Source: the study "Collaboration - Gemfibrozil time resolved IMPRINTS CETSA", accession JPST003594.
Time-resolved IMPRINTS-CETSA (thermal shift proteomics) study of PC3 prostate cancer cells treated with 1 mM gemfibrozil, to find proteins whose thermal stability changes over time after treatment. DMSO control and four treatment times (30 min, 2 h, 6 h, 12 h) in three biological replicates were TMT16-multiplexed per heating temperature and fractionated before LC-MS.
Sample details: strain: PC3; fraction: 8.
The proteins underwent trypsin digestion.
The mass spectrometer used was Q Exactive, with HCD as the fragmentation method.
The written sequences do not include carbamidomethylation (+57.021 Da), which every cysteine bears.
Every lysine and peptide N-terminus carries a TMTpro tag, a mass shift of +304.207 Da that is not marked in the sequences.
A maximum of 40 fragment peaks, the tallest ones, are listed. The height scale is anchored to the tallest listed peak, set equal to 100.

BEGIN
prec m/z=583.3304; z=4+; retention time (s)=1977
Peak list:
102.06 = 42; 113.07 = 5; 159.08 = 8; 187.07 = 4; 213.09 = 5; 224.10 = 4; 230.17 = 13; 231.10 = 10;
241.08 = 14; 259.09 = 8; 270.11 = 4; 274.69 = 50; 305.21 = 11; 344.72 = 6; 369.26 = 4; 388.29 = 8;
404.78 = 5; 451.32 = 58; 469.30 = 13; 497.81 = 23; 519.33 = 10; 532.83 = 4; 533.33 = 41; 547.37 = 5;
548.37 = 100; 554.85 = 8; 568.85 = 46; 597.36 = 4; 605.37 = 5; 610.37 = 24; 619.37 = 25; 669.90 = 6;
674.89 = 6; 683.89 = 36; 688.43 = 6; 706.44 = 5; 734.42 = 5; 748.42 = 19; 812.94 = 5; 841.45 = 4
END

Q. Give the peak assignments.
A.
imm E 102.06
int GT 159.08
int EG 187.07
int TE-H2O 213.09
int TE 231.10
int EE-H2O 241.08
int EE 259.09
y2++ 274.69
tag ion 305.21
y4-H2O++ 344.72
b1++ 369.26
b2++ 404.78
y1 451.32
b3++ 469.30
b4++ 497.81
b5++ 533.33
y2 548.37
b6++ 568.85
b7-H2O++ 610.37
b7++ 619.37
b8-H2O++ 674.89
b8++ 683.89
y4-H2O 688.43
y4 706.44
b9++ 748.42
b10++ 812.94
b11++ 841.45

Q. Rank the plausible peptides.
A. KAEGAATEEEGTPK
Chance of being right: 99%

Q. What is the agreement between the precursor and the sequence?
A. That is an error of -0.9 ppm, since the calculated m/z is 583.3309.

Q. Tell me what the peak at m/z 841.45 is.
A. The ion b11++ gives the peak at m/z 841.45; it corresponds to the first 11 residues (KAEGAATEEEG), charge 2+.

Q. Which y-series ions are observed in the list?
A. y1, y2 and y4.

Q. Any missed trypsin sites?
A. 1, located after K1.